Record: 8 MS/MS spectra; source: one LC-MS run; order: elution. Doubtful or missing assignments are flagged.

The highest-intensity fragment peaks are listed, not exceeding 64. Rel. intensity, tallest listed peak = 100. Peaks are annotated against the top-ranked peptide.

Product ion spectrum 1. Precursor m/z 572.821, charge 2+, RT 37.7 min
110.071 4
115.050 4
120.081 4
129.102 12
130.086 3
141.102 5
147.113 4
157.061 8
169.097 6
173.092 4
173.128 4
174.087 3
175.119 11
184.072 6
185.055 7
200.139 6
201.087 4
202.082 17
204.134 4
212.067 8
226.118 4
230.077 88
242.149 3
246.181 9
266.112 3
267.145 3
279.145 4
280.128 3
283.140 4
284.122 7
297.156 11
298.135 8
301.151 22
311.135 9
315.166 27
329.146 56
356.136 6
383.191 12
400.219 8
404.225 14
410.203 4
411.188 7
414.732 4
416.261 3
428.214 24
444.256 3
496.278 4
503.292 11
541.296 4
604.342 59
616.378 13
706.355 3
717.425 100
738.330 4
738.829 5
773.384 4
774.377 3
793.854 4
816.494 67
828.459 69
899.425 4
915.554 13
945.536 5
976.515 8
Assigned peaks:
  175.119 y1
  404.225 y3
  503.292 y4
  604.342 y5
  717.425 y6
  816.494 y7
  915.554 y8
  230.077 b2
  329.146 b3
  428.214 b4
  541.296 b5
  212.067 b2-H2O
  311.135 b3-H2O
  410.203 b4-H2O
  411.188 b4-NH3
  202.082 a2
  301.151 a3
  400.219 a4
Leading candidate: NN[+0.9840]VVITVTQR
Certainty: moderate, 80%
Competing matches: N[+0.9840]NVVITVTQR (very weak, 20%)

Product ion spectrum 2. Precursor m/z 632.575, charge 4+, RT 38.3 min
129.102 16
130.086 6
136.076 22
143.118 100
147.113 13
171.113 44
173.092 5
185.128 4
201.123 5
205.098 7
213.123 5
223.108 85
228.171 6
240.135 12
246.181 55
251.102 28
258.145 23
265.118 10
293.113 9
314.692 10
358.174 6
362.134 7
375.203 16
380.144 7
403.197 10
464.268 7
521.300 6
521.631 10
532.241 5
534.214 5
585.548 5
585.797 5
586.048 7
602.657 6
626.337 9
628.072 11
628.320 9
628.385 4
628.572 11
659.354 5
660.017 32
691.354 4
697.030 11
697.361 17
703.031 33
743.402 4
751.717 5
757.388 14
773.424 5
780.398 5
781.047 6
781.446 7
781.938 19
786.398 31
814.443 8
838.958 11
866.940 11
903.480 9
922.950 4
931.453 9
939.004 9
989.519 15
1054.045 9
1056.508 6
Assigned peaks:
  147.113 y1
  246.181 y2
  628.385 y5
  314.692 y5++
  743.402 y6
  814.443 y7
  464.268 y8++
  781.938 y14++
  521.631 y14+++
  838.958 y15++
  903.480 y16++
  602.657 y16+++
  939.004 y17++
  626.337 y17+++
  989.519 y18++
  660.017 y18+++
  1054.045 y19++
  703.031 y19+++
  757.388 y20+++
  786.398 y21+++
  171.113 b2
  258.145 b3
  129.102 y1-H2O
  130.086 y1-NH3
  228.171 y2-H2O
  773.424 y14-NH3++
  240.135 b3-H2O
  403.197 b4-H2O
  532.241 b5-H2O
  143.118 a2
  628.072 p-H2O++++
  628.320 p-NH3++++
  173.092 internal-TA
  185.128 internal-LA
  201.123 internal-LS
  223.108 internal-SY-CO
  251.102 internal-SY
  265.118 internal-YE-CO
  293.113 internal-YE
  362.134 internal-SYE-H2O
  380.144 internal-SYE
  136.076 Y immonium
  628.572 p-NH3++++ M+1
Leading candidate: GLSYETAENPRPVGQ[+0.9840]LADRPEVK
Certainty: strong, 85%
Competing matches: GLSYETAEN[+0.9840]PRPVGQLADRPEVK (very weak, 15%)
Molecular formula: C109H175N31O38

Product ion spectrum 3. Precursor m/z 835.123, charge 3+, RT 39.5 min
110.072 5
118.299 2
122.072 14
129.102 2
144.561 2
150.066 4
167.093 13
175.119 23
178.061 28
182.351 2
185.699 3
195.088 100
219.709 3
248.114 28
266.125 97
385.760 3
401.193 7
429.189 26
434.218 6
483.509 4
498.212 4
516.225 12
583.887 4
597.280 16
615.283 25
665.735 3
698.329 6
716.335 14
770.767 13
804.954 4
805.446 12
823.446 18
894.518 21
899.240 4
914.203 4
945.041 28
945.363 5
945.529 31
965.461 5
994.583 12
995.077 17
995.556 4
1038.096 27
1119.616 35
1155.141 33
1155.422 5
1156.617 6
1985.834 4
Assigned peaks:
  175.119 y1
  894.518 y16++
  945.041 y17++
  994.583 y18++
  1038.096 y19++
  1119.616 y20++
  1155.141 y21++
  195.088 b2
  266.125 b3
  429.189 b4
  516.225 b5
  615.283 b6
  716.335 b7
  248.114 b3-H2O
  498.212 b5-H2O
  597.280 b6-H2O
  698.329 b7-H2O
  1156.617 b22-NH3++
  167.093 a2
  401.193 a4
  434.218 internal-NYR
  110.072 H immonium
  995.077 y18++ M+1
Leading candidate: GHAYSVTGAKQVNYRGQVVSLIR
Certainty: strong, 90%
Molecular formula: C110H179N35O32

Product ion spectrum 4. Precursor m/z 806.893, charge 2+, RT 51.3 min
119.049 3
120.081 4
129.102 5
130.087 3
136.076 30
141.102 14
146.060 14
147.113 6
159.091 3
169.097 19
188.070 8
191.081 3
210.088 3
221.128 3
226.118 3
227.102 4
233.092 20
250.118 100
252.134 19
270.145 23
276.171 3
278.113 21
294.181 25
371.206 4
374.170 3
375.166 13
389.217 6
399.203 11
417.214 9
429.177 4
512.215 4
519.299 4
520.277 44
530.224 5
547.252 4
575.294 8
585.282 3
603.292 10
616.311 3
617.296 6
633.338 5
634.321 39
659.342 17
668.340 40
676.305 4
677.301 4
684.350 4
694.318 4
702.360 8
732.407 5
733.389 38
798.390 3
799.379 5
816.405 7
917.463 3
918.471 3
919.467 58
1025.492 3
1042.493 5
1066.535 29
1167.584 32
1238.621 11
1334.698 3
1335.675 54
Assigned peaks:
  147.113 y1
  294.181 y2
  520.277 y4
  634.321 y5
  733.389 y6
  919.467 y7
  1066.535 y8
  1167.584 y9
  1238.621 y10
  1335.675 y11
  668.340 y11++
  278.113 b2
  375.166 b3
  547.252 b5
  694.318 b6
  129.102 y1-H2O
  130.087 y1-NH3
  276.171 y2-H2O
  617.296 y5-NH3
  575.294 y9-H2O++
  429.177 b4-NH3
  530.224 b5-NH3
  676.305 b6-H2O
  250.118 a2
  141.102 internal-PA-CO
  169.097 internal-PA
  227.102 internal-PQ[+0.9840]
  252.134 internal-PAT-H2O
  270.145 internal-PAT
  374.170 internal-PQ[+0.9840]F
  417.214 internal-PATF
  603.292 internal-PATFW
  702.360 internal-PATFWV
  120.081 F immonium
  136.076 Y immonium
  159.091 W immonium
Leading candidate: NYPATFWVNPQ[+0.9840]FK
Certainty: very strong, 98%
Molecular formula: C79H105N17O20

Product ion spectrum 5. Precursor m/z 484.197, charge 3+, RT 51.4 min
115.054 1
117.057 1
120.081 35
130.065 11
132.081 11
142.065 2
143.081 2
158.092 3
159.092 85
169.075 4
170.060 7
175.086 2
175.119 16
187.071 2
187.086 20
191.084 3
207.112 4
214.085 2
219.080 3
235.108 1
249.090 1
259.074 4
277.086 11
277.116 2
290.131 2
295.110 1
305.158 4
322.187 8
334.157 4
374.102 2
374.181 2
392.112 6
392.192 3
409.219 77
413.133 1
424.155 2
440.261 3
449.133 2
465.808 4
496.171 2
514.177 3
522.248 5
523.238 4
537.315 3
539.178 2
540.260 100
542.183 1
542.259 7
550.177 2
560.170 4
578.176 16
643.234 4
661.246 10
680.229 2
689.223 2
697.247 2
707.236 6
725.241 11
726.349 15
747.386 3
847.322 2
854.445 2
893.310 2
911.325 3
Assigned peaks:
  175.119 y1
  322.187 y2
  409.219 y3
  540.260 y4
  277.086 b2
  392.112 b3
  449.133 b4
  578.176 b5
  725.241 b6
  911.325 b7
  158.092 y1-NH3
  305.158 y2-NH3
  392.192 y3-NH3
  522.248 y4-H2O
  523.238 y4-NH3
  259.074 b2-H2O
  374.102 b3-H2O
  514.177 b5-CH4SO
  560.170 b5-H2O
  661.246 b6-CH4SO
  707.236 b6-H2O
  847.322 b7-CH4SO
  893.310 b7-H2O
  249.090 a2
  697.247 a6
  187.071 internal-GE
  191.084 internal-MS-CO
  207.112 internal-SF-CO
  219.080 internal-MS
  235.108 internal-SF
  277.116 internal-EF
  334.157 internal-FW
  120.081 F immonium
  159.092 W immonium
Leading candidate: M[+15.9949]EDGEFWMSFR
Certainty: very strong, 99%
Molecular formula: C64H87N15O20S2

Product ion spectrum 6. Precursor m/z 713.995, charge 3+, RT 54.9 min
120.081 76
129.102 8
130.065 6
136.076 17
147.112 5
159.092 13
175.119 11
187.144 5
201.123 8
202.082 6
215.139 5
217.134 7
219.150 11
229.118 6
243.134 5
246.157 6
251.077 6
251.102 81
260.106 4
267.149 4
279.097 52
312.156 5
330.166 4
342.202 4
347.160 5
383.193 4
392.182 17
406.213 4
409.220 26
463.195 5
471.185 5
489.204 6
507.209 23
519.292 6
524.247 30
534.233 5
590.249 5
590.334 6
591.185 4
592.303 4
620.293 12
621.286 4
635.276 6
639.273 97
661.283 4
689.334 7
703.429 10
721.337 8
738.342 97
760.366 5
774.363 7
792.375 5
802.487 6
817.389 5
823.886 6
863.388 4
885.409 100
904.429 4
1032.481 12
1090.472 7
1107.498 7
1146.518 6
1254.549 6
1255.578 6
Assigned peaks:
  175.119 y1
  246.157 y2
  409.220 y3
  524.247 y4
  639.273 y5
  738.342 y6
  885.409 y7
  1032.481 y8
  1146.518 y9
  279.097 b2
  392.182 b3
  507.209 b4
  620.293 b5
  721.337 b6
  792.375 b7
  1107.498 b10
  774.363 b7-H2O
  1090.472 b10-NH3
  251.102 a2
  187.144 internal-LT-CO
  201.123 internal-LD-CO
  202.082 internal-SN
  215.139 internal-LT
  229.118 internal-LD
  312.156 internal-DLT-H2O
  330.166 internal-DLT
  342.202 internal-LDL
  463.195 internal-SNNF
  120.081 F immonium
  136.076 Y immonium
Leading candidate: DYLDLTASNNFFVDDYAR via the M+1 peak
Certainty: strong, 90%
Molecular formula: C96H135N23O33

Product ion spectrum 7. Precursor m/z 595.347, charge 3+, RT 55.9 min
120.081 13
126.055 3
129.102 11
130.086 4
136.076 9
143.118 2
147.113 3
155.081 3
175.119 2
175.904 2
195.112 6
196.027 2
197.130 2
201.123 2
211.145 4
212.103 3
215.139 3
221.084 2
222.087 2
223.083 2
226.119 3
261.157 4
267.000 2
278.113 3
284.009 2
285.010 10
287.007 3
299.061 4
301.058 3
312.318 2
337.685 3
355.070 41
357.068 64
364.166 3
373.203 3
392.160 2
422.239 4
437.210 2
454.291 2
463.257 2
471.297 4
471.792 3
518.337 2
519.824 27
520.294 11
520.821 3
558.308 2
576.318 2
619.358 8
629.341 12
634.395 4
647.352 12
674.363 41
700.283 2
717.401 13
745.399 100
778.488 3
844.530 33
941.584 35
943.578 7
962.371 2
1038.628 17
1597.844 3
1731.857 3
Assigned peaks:
  147.113 y1
  261.157 y2
  634.395 y5
  844.530 y7
  941.584 y8
  471.297 y8++
  1038.628 y9
  519.824 y9++
  129.102 y1-H2O
  130.086 y1-NH3
  226.119 a3
  212.103 internal-GPG
  422.239 internal-PGPLG
  518.337 internal-PPPLL
  120.081 F immonium
Leading candidate: [+42.0106]-GPGPLGPGAPPPLLFLNK
Certainty: strong, 90%
Molecular formula: C86H134N20O21

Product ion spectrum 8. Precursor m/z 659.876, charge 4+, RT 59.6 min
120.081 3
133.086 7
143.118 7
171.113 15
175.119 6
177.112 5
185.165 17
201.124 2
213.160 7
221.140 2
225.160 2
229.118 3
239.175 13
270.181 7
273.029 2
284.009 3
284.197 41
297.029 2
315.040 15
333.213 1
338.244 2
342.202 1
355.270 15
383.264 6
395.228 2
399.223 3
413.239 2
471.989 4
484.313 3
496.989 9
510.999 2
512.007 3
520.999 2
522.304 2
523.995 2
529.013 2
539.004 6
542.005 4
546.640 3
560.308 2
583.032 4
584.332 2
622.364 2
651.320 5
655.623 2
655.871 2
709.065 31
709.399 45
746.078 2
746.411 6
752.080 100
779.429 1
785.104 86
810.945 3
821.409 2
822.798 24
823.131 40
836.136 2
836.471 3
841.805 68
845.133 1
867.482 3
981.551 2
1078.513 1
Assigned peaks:
  175.119 y1
  522.304 y4
  546.640 y12+++
  584.332 y13+++
  709.065 y16+++
  752.080 y17+++
  785.104 y18+++
  822.798 y19+++
  841.805 y20+++
  171.113 b2
  284.197 b3
  383.264 b4
  810.945 y12-NH3++
  867.482 y13-NH3++
  143.118 a2
  355.270 a4
  655.623 p-NH3++++
  185.165 internal-LV-CO
  201.124 internal-LS
  213.160 internal-LV
  229.118 internal-VE
  270.181 internal-GLV
  342.202 internal-LVE
  399.223 internal-GLVE
  120.081 F immonium
  655.871 p-NH3++++ M+1
  709.399 y16+++ M+1
  823.131 y19+++ M+1
Leading candidate: LGLVEFNILWNRIRNYLSIFR
Certainty: strong, 90%
Molecular formula: C125H194N34O29

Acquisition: Species of origin: Homo sapiens. Proteolytic enzyme: trypsin. Tandem mass spectra were obtained by HCD.